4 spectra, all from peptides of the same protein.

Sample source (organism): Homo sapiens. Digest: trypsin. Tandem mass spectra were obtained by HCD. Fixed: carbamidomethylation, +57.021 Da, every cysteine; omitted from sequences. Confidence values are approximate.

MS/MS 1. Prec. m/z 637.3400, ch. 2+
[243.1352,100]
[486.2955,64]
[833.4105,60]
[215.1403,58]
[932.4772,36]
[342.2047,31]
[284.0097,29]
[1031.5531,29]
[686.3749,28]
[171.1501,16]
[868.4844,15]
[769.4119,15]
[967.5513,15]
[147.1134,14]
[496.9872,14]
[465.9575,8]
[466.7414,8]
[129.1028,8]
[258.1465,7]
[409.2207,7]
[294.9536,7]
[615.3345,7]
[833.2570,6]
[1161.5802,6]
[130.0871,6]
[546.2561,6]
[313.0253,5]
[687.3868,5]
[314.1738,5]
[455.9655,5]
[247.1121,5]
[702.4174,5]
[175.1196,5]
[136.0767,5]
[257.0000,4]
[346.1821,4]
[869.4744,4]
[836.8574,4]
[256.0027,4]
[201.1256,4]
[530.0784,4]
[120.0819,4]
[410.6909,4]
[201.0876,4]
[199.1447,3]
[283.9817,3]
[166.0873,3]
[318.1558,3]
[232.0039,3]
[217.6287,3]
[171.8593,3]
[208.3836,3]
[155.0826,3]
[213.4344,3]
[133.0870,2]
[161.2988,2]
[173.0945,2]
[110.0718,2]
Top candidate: IEVVM[Oxidation]AEPLEK
Conf.: very high, 99%
Competing matches: none
Fragment ions: 129.1028: y1-H2O, 130.0871: y1-NH3, 147.1134: y1, 171.1501: int. VV-CO, 173.0945: int. AE-CO, 199.1447: int. VV, 201.0876: int. AE, 215.1403: a2, 243.1352: b2, 247.1121: int. VM[Oxidation], 258.1465: y2-H2O, 342.2047: b3, 346.1821: int. VVM[Oxidation], 466.7414: y8(2+), 486.2955: y4, 615.3345: y5, 686.3749: y6, 769.4119: y7-CH4SO, 833.4105: y7, 868.4844: y8-CH4SO, 932.4772: y8, 967.5513: y9-CH4SO, 1031.5531: y9

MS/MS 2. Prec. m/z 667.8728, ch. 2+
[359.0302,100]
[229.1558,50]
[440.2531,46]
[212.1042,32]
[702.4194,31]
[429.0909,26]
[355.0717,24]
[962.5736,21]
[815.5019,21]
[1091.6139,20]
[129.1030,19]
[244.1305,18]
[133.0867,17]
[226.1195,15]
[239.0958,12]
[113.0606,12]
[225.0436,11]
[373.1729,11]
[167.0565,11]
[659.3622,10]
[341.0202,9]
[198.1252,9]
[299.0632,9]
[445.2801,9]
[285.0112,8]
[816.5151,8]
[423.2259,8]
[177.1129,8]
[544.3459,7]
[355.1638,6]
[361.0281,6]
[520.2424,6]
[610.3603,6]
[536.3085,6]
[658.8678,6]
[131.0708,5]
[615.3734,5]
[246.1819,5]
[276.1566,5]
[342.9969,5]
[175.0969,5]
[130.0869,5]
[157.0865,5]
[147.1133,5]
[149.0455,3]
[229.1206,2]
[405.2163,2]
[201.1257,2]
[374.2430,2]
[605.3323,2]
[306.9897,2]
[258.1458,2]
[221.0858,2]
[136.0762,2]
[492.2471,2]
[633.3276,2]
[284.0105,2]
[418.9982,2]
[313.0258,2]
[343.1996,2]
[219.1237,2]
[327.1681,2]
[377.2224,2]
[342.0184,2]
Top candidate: N[Deamidated]KEFISAVAQVK
Conf.: very high, 99%
Competing matches: none
Fragment ions: 129.1030: y1-H2O, 130.0869: y1-NH3, 147.1133: y1, 226.1195: b2-H2O, 229.1558: y2-NH3, 244.1305: b2, 246.1819: y2, 258.1458: int. SAV, 343.1996: y7-NH3(2+), 355.1638: b3-H2O, 373.1729: b3, 374.2430: y3, 405.2163: int. KEF, 445.2801: y4, 492.2471: a4, 520.2424: b4, 544.3459: y5, 605.3323: a5, 610.3603: y11(2+), 633.3276: b5, 658.8678: precursor-H2O(2+), 659.3622: precursor-NH3(2+), 702.4194: y7, 815.5019: y8, 962.5736: y9, 1091.6139: y10

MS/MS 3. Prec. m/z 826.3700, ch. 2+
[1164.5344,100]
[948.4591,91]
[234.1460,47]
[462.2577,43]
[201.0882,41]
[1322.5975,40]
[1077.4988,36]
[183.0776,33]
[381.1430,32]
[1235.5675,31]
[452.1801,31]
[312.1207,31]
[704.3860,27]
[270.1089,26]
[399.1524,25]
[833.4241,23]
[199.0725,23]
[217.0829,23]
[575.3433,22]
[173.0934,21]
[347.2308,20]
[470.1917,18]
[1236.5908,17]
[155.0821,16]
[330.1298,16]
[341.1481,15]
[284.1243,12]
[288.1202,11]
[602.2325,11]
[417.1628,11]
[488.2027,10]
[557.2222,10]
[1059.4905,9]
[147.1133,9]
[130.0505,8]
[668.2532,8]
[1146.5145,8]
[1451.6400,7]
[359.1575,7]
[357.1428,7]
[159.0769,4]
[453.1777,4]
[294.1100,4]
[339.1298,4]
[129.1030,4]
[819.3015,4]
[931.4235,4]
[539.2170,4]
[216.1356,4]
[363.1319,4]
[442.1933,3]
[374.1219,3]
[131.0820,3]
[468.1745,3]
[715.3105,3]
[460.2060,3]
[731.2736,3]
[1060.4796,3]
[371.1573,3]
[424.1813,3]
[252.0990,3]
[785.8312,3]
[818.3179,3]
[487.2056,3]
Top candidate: EAESASEN[Deamidated]EEIDISK
Conf.: very high, 99%
Competing matches: none
Fragment ions: 129.1030: y1-H2O, 131.0820: int. SA-CO, 147.1133: y1, 159.0769: int. SA, 173.0934: a2, 183.0776: b2-H2O, 199.0725: int. ES-H2O, 201.0882: b2, 216.1356: y2-H2O, 217.0829: int. ES, 234.1460: y2, 270.1089: int. AES-H2O, 288.1202: int. AES, 312.1207: b3-H2O, 330.1298: b3, 347.2308: y3, 359.1575: int. AESA, 374.1219: int. EN[Deamidated]E, 399.1524: b4-H2O, 417.1628: b4, 460.2060: a5, 462.2577: y4, 470.1917: b5-H2O, 487.2056: int. N[Deamidated]EEI, 488.2027: b5, 557.2222: b6-H2O, 575.3433: y5, 704.3860: y6, 819.3015: b8, 833.4241: y7, 931.4235: y8-NH3, 948.4591: y8, 1059.4905: y9-H2O, 1060.4796: y9-NH3, 1077.4988: y9, 1146.5145: y10-H2O, 1164.5344: y10, 1235.5675: y11, 1322.5975: y12, 1451.6400: y13

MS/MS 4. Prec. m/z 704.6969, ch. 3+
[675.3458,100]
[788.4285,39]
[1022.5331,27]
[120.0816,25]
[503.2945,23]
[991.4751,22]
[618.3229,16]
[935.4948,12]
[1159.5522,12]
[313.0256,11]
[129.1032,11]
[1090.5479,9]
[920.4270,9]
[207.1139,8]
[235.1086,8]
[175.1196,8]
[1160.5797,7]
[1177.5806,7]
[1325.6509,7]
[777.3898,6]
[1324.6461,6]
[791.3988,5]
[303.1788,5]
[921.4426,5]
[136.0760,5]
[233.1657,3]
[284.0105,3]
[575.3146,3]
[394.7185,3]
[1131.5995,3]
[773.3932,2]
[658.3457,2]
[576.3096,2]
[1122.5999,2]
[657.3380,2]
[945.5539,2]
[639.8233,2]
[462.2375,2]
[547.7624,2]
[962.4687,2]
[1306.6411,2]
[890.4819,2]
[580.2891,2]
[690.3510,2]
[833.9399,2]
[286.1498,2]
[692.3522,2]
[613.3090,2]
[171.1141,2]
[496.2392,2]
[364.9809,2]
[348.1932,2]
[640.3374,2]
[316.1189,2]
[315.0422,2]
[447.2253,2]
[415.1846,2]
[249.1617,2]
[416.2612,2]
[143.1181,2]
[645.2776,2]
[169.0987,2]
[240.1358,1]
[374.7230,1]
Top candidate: KFGEITN[Deamidated]EAVSFLGDSLQR
Conf.: very high, 99%
Competing matches: none
Fragment ions: 120.0816: imm F, 143.1181: int. AV-CO, 171.1141: int. AV, 175.1196: y1, 207.1139: int. SF-CO, 235.1086: int. SF, 286.1498: y2-NH3, 303.1788: y2, 348.1932: int. SFL, 394.7185: y7(2+), 415.1846: int. N[Deamidated]EAV, 416.2612: y3, 447.2253: int. FGEI, 462.2375: b4, 496.2392: b9(2+), 503.2945: y4, 575.3146: b5, 580.2891: b11-H2O(2+), 618.3229: y5, 657.3380: y6-H2O, 675.3458: y6, 773.3932: b7-H2O, 788.4285: y7, 791.3988: b7, 920.4270: b8, 935.4948: y8, 991.4751: b9, 1022.5331: y9, 1090.5479: b10, 1159.5522: b11-H2O, 1177.5806: b11, 1306.6411: b12-H2O, 1324.6461: b12, 1325.6509: b12 M+1

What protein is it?
Protein furry homolog-like (FRYL, O94915).